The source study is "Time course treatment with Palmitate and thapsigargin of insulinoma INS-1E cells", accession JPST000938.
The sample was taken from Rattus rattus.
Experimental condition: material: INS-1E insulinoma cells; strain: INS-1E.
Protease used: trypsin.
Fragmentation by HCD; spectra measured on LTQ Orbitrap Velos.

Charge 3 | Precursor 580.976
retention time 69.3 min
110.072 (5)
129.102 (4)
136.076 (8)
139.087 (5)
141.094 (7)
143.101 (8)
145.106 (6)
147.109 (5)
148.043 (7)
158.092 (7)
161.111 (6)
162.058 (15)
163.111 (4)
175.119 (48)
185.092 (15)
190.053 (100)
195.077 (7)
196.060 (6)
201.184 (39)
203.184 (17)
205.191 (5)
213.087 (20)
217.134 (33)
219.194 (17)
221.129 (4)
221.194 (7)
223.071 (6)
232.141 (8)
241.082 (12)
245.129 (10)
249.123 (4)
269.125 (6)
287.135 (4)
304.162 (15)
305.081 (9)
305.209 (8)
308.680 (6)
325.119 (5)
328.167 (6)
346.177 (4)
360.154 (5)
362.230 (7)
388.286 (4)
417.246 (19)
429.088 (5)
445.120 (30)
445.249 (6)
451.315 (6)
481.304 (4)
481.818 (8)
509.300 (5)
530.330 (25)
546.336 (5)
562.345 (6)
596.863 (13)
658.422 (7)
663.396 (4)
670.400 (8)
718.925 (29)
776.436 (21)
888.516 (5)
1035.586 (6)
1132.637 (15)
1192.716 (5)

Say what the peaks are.
* 190.05 = b1
* 175.12 = y1
* 217.13 = internal PF-CO
* 718.93 = y9^2
* 530.33 = y4
* 776.44 = y10^2
* 213.09 = internal DP
* 417.25 = y3
* 304.16 = y2
* 162.06 = a1
* 185.09 = internal DP-CO
* 596.86 = y7^2
* 241.08 = b2-CH4SO
* 245.13 = internal PF
* 305.08 = b2
* 481.82 = y5^2
* 305.21 = intact tag
* 670.40 = y8^2
* 158.09 = y1-NH3
* 328.17 = internal PFT-H2O
* 562.35 = internal EK(+304.21)
* 1192.72 = y7
* 360.15 = internal DPF
* 546.34 = y6^2
* 663.40 = internal TEK(+304.21)
* 287.14 = y2-NH3
* 346.18 = internal PFT
* 249.12 = internal FT
* 221.13 = internal FT-CO

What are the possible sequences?
(+42.01)-M(+15.99)DPFTEK(+304.21)LLER - 0.99